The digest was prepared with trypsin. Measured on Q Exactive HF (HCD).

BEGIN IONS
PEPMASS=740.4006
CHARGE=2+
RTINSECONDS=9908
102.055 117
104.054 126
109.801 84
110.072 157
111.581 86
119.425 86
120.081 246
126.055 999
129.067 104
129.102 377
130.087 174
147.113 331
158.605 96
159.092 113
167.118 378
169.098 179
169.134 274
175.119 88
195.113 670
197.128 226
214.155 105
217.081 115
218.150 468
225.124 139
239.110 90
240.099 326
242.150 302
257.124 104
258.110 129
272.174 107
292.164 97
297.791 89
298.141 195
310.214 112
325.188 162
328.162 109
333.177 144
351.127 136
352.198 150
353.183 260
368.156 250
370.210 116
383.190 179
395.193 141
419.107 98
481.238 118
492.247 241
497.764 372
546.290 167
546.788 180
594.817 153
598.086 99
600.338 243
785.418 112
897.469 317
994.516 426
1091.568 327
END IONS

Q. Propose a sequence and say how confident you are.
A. PPPPPPPAEPVADAK - 99%

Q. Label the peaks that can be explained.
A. 147.113 y1; 218.150 y2; 333.177 y3; 600.338 y6; 897.469 y9; 994.516 y10; 497.764 y10(2+); 1091.568 y11; 546.290 y11(2+); 594.817 y12(2+); 195.113 b2; 292.164 b3; 129.102 y1-H2O; 130.087 y1-NH3; 167.118 a2; 258.110 internal-ADA; 298.141 internal-PAE; 383.190 internal-PVAD; 395.193 internal-PPAE; 492.247 internal-PPPAE; 102.055 immonium E; 546.788 y11(2+)+i

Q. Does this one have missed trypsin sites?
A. No site was missed.

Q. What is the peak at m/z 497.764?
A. The ion y10(2+) accounts for m/z 497.764: the last 10 residues (PPAEPVADAK), charge 2+.

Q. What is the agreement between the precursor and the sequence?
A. m/z (calc) = 740.3957; error = +6.6 ppm.

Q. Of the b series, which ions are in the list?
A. b2 and b3.